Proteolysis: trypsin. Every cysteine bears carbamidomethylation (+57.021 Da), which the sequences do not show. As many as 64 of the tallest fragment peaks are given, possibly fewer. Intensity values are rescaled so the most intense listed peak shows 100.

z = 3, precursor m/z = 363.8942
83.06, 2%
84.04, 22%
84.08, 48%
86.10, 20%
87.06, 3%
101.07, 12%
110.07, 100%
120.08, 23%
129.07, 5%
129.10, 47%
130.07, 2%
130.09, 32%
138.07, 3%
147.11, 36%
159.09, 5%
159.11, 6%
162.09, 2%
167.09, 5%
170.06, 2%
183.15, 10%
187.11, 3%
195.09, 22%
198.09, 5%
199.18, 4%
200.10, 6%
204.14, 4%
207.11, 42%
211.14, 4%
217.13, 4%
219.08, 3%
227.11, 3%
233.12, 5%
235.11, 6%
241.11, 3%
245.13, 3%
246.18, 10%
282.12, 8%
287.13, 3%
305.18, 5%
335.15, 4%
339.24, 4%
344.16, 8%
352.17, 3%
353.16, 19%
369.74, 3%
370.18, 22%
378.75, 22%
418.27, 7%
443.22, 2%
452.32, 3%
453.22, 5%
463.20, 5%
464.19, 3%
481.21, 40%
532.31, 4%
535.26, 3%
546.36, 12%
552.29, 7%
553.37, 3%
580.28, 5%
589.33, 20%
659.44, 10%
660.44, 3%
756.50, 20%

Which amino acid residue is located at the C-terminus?
Lysine, K.

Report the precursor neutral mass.
1088.661 Da [(m/z − 1.00728) × 3].

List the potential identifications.
VSFPLKLTGK
Probability correct: 99%

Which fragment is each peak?
ion	m/z
imm K-NH3	84.08
imm L/I	86.10
imm F	120.08
y1-H2O	129.10
y1-NH3	130.09
y1	147.11
a2	159.11
b2	187.11
y2	204.14
y3	305.18
int(PLK)	339.24
y7-H2O^2	369.74
y7^2	378.75
y4	418.27
int(PLKL)	452.32
y5	546.36
y6	659.44
y7	756.50